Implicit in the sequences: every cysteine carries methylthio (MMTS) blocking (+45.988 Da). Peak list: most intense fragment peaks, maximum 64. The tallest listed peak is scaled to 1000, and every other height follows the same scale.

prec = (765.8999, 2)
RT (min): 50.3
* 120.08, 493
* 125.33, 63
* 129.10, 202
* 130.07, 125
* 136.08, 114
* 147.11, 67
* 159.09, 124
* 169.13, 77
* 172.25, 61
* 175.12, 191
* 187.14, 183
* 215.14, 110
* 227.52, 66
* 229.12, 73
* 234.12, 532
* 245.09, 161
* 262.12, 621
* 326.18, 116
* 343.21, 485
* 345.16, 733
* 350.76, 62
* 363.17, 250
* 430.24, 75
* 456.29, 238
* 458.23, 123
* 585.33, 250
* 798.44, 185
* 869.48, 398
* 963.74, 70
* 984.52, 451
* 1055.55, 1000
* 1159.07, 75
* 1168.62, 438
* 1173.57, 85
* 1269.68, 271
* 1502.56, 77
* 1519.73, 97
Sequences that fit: {"NFTIADANVEIPAR": 0.99}
Mass error: +0.9 ppm
Bonds covered: 10 of 13
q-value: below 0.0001
Species: Diaphorina citri
Residues the ladder does not order: N1-F2, N8-V9, P12-A13
Fragment annotation:
* 120.08, 493 (imm. F)
* 125.33, 63 (none)
* 129.10, 202 (none)
* 130.07, 125 (none)
* 136.08, 114 (none)
* 147.11, 67 (none)
* 159.09, 124 (none)
* 169.13, 77 (none)
* 172.25, 61 (none)
* 175.12, 191 (y1)
* 187.14, 183 (TI-CO internal)
* 215.14, 110 (TI internal)
* 227.52, 66 (none)
* 229.12, 73 (VE internal)
* 234.12, 532 (a2)
* 245.09, 161 (b2-NH3)
* 262.12, 621 (b2)
* 326.18, 116 (y3-NH3)
* 343.21, 485 (y3)
* 345.16, 733 (b3-H2O)
* 350.76, 62 (none)
* 363.17, 250 (b3)
* 430.24, 75 (none)
* 456.29, 238 (y4)
* 458.23, 123 (b4-H2O)
* 585.33, 250 (y5)
* 798.44, 185 (y7)
* 869.48, 398 (y8)
* 963.74, 70 (none)
* 984.52, 451 (y9)
* 1055.55, 1000 (y10)
* 1159.07, 75 (none)
* 1168.62, 438 (y11)
* 1173.57, 85 (none)
* 1269.68, 271 (y12)
* 1502.56, 77 (none)
* 1519.73, 97 (none)

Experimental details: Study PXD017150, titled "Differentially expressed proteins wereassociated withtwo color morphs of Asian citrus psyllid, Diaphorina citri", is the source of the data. Species: Diaphorina citri. Proteolytic enzyme: trypsin. MS instrument: Q Exactive.